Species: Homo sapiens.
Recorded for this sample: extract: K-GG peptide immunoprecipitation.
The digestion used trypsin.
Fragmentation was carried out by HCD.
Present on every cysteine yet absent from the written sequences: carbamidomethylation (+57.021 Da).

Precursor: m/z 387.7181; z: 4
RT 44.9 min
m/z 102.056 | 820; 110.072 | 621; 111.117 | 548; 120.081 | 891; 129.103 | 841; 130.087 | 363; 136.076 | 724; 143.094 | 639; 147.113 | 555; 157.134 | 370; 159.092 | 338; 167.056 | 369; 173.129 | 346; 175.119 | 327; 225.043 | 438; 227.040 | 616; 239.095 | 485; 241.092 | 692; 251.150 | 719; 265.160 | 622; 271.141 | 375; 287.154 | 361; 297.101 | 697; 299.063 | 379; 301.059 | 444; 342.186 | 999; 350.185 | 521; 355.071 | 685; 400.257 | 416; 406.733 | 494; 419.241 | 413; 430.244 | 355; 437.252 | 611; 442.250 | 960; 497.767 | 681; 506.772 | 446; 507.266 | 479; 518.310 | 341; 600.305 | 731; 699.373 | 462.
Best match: LHVSVEALVCHRK, almost certain
Modified residues: only the fixed ones; Molecular formula: C67H114N22O18S; Mass error: +2.0 ppm; Species: Homo sapiens
Assignments: {"147.11": "y1", "600.31": "y4", "699.37": "y5", "406.73": "y6++", "442.25": "y7++", "506.77": "y8++", "251.15": "b2", "437.25": "b4", "129.10": "y1-H2O", "130.09": "y1-NH3", "497.77": "y8-H2O++", "419.24": "b4-H2O", "518.31": "b5-H2O", "102.06": "immonium E", "110.07": "immonium H"}